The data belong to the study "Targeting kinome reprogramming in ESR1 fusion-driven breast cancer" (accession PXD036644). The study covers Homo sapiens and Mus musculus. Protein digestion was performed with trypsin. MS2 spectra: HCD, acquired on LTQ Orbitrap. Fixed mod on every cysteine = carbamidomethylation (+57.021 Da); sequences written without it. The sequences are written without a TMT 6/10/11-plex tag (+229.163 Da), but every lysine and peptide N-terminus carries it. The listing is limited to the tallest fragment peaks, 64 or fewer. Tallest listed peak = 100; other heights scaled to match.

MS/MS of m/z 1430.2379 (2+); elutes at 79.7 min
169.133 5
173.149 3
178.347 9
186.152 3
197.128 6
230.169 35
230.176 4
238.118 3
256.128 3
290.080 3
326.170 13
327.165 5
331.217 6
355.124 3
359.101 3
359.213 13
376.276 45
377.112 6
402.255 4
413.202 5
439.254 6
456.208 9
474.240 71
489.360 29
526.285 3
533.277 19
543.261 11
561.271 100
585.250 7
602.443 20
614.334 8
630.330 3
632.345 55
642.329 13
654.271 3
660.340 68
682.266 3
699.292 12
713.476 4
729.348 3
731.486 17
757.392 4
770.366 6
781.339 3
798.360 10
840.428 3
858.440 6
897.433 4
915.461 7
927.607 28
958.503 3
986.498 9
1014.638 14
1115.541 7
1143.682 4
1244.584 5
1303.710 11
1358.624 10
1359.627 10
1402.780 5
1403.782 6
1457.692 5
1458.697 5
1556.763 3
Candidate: EDSVPTGAEENVVCESPVEIIK
Match probability: 0.99
PTMs: only the fixed ones
Theoretical neutral mass: 2858.4625 Da
Mass error: -0.4 ppm
Intensity explained: 90%
Bonds covered: 20 of 21
Organism: Homo sapiens
Stretches of unproven order: P17-V18
Marked peaks: 169.133 -> int. VP-CO | 197.128 -> int. VP | 230.169 -> intact tag | 238.118 -> int. PTG-H2O | 256.128 -> int. PTG | 290.080 -> int. CE | 326.170 -> int. PVE | 327.165 -> int. PTGA | 331.217 -> a1 | 359.101 -> int. CES-H2O | 359.213 -> b1 | 376.276 -> y1 | 377.112 -> int. CES | 413.202 -> int. ESPV | 439.254 -> int. PVEI | 456.208 -> int. PTGAE | 474.240 -> b2 | 489.360 -> y2 | 533.277 -> a3 | 543.261 -> b3-H2O | 561.271 -> b3 | 585.250 -> int. PTGAEE | 602.443 -> y3 | 632.345 -> a4 | 642.329 -> b4-H2O | 660.340 -> b4 | 713.476 -> y4-H2O | 731.486 -> y4 | 757.392 -> b5 | 840.428 -> b6-H2O | 858.440 -> b6 | 915.461 -> b7 | 927.607 -> y6 | 958.503 -> a8 | 986.498 -> b8 | 1014.638 -> y7 | 1115.541 -> b9 | 1143.682 -> y8 | 1244.584 -> b10 | 1303.710 -> y9 | 1358.624 -> b11 | 1359.627 -> b11 iso1 | 1402.780 -> y10 | 1403.782 -> y10 iso1 | 1457.692 -> b12 | 1458.697 -> b12 iso1 | 1556.763 -> b13